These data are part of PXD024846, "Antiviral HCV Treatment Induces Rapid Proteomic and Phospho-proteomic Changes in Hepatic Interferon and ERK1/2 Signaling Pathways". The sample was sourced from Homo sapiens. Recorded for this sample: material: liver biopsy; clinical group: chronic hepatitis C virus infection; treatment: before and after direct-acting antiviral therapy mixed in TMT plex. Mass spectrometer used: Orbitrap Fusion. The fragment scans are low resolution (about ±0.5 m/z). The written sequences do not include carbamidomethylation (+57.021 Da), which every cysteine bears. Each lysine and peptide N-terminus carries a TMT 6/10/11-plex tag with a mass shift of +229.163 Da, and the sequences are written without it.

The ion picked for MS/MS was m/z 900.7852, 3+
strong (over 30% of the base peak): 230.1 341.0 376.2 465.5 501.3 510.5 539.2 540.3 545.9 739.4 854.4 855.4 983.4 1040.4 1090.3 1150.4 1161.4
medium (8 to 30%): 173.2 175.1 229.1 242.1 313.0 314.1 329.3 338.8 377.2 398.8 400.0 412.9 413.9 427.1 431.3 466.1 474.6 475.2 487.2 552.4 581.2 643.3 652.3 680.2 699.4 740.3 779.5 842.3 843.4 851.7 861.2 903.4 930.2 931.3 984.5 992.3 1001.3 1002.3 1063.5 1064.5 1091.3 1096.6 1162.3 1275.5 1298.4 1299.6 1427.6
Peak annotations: y1 = 376.2 | y2 = 539.2 | y3 = 652.3 | y4 = 739.4 | y5 = 854.4 | y6 = 983.4 | y7 = 1096.6 | y9 = 1298.4 | b5 = 861.2 | b5^2 = 431.3 | b8 = 1090.3 | b8^2 = 545.9 | b9 = 1161.4 | b4-H2O = 680.2 | b6-H2O = 930.2 | b7-H2O = 1001.3 | b9-H3PO4 = 1063.5 | y16^2 or b7-NH3 = 1002.3 | y1 M+1 = 377.2 | y4 M+1 = 740.3 | y6 M+1 = 984.5 | b9-H3PO4 M+1 = 1064.5 | b8 M+1 = 1091.3 | b9 M+1 = 1162.3
Interpretation: SLS[Phospho]TYSAAALQSDLEDSLYK, probability 0.75 or S[Phospho]LSTYSAAALQSDLEDSLYK, probability 0.15 or SLST[Phospho]YSAAALQSDLEDSLYK, probability 0.05
Positional isomers that this scan does not fully resolve.
Protein's organism: Homo sapiens